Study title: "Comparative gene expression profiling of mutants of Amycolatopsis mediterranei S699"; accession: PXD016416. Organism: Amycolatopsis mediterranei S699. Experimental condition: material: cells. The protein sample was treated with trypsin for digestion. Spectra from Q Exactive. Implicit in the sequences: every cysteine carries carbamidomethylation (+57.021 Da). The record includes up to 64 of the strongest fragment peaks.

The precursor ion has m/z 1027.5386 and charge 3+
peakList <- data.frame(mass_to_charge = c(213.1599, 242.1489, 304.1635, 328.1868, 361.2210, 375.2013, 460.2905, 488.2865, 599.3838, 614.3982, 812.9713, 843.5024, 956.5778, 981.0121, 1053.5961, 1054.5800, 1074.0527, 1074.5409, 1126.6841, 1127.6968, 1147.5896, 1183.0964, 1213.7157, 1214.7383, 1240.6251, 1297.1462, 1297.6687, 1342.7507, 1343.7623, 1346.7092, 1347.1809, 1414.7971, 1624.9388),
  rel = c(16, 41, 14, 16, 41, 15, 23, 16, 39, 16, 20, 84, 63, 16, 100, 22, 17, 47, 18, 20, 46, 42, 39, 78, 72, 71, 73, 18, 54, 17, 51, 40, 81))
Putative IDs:
1. LAGFVLDAFADRPGSAPINDPELDLLTPR [0.90]
Elemental formula: C139H218N36O43; Monoisotopic mass: 3079.5978 Da; Error: -1.3 ppm; Share of listed intensity explained: 40%; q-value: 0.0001; Protein match: Two-component system response regulator (RAM_04025, A0A9R0NRG2); Location: 141-169; Order taken from the database: L1-G3, A10-D11, R12-D20, P21-D24, L25-R29
Peak identities:
242.1489	b(3)
304.1635	int. GFV
375.2013	int. AGFV
460.2905	a(5)
488.2865	b(5)
599.3838	y(5)
981.0121	y(18)++
1053.5961	y(9)
1074.0527	y(20)++
1147.5896	y(21)++
1183.0964	y(22)++
1240.6251	y(23)++
1297.1462	y(24)++
1346.7092	y(25)++
Probably mixed in: VLDTPLAESGIIGTAVGLAVR (2+, m/z 1026.59): b(2) 213.1599, b(3) 328.1868, y(6) 614.3982, y(9) 843.5024, y(12) 1126.6841, y(13) 1213.7157